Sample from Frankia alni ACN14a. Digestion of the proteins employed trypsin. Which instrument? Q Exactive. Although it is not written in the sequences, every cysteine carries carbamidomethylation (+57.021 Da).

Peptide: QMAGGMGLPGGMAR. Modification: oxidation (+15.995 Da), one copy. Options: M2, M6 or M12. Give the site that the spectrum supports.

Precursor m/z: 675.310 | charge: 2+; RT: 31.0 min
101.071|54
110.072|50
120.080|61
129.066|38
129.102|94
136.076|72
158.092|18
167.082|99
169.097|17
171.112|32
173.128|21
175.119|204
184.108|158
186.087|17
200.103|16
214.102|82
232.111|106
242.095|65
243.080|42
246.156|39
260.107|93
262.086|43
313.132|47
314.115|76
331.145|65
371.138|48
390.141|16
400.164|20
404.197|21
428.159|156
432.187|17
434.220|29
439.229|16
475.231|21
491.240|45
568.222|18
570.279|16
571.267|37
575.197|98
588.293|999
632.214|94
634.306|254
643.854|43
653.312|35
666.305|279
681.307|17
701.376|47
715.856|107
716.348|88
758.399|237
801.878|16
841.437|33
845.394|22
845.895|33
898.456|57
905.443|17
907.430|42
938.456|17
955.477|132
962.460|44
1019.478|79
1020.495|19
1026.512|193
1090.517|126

It is on M6, making the peptide QMAGGM(ox)GLPGGMAR. b(2) at 260.107, y(11) at 1019.478 and y(12) at 1090.517 will fit M6 but will not fit M2. Ion evidence (y(6) at 588.293, y(7) at 701.376 and y(8) at 758.399) fits M6, not M12.

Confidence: 99%
Matched peaks: 175.119 is y(1) | 246.156 is y(2) | 434.220 is y(4) | 491.240 is y(5) | 588.293 is y(6) | 701.376 is y(7) | 758.399 is y(8) | 905.443 is y(9) | 962.460 is y(10) | 1019.478 is y(11) | 1090.517 is y(12) | 260.107 is b(2) | 331.145 is b(3) | 158.092 is y(1)-NH3 | 571.267 is y(6)-NH3 | 841.437 is y(9)-CH4SO | 898.456 is y(10)-CH4SO | 955.477 is y(11)-CH4SO | 1026.512 is y(12)-CH4SO | 242.095 is b(2)-H2O | 243.080 is b(2)-NH3 | 313.132 is b(3)-H2O | 314.115 is b(3)-NH3 | 371.138 is b(4)-NH3 | 428.159 is b(5)-NH3 | 575.197 is b(6)-NH3 | 632.214 is b(7)-NH3 | 101.071 is a(1) | 232.111 is a(2) | 666.305 is parent-H2O++ | 129.066 is int. AG | 171.112 is int. GL | 186.087 is int. AGG | 262.086 is int. GGM(ox)